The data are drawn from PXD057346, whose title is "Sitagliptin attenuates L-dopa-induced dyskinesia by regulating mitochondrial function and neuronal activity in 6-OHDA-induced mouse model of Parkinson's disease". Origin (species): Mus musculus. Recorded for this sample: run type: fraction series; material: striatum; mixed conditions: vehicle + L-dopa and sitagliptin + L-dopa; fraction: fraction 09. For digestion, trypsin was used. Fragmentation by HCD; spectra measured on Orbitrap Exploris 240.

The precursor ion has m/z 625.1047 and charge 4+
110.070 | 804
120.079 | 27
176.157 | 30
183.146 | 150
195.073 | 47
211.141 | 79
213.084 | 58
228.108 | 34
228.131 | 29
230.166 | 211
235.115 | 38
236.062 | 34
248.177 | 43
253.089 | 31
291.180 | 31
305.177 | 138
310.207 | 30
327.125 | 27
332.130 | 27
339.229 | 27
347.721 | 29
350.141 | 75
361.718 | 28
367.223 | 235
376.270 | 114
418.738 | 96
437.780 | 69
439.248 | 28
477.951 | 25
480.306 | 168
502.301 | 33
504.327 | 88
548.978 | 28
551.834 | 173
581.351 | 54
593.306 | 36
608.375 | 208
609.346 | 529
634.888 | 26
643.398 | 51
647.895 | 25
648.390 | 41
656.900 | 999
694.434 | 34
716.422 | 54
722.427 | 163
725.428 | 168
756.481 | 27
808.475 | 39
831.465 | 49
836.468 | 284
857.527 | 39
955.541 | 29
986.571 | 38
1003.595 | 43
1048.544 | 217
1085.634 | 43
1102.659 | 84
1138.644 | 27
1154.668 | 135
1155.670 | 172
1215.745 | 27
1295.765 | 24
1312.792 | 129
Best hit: [+229.1629]-HLEINPDHPIVETLRQK[+229.1629] [99%]
Modified residues: a TMT 6/10/11-plex tag on the N-terminus and a TMT 6/10/11-plex tag on K17 | Precursor mass error: -12.9 ppm | Matched intensity: 89% | Backbone bonds with an ion: 13 of 16 | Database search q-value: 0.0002 | Protein match: Heat shock protein HSP 90-beta (Hsp90ab1, P11499) | Taxon: Mus musculus | Measured neutral mass: 2496.390 Da
Identified fragments: y9^2+ at 656.90 | imm H at 110.07 | b3 at 609.35 | b5 at 836.47 | b1 at 367.22 | b7 at 1048.54 | intact tag at 230.17 | y8^2+ at 608.38 | y7^2+ at 551.83 | b2 at 480.31 | y10^2+ at 725.43 | b4 at 722.43 | int PI-28 at 183.15 | b3^2+ at 305.18 | y9 at 1312.79 | y1 at 376.27 | b5^2+ at 418.74 | y2 at 504.33 | y7 at 1102.66 | int PI at 211.14 | int PDH at 350.14 | y5^2+ at 437.78 | int PD at 213.08 | y10-18^2+ at 716.42 | a3 at 581.35 | y3-17 at 643.40 | y12^2+ at 831.47 | y7-17 at 1085.63 | y6 at 1003.60 | y9-17^2+ at 648.39 | y5-17 at 857.53 | a5 at 808.48 | int HP at 235.12 | y6-17 at 986.57 | b8^2+ at 593.31 | a4 at 694.43 | y6^2+ at 502.30 | int DH at 253.09 | int PIV at 310.21 | int IN at 228.13 | int PIVE at 439.25 | b4^2+ at 361.72 | y8 at 1215.75 | y4-17 at 756.48 | a1 at 339.23 | int NPD at 327.13 | y9-18^2+ at 647.90 | y9-17 at 1295.77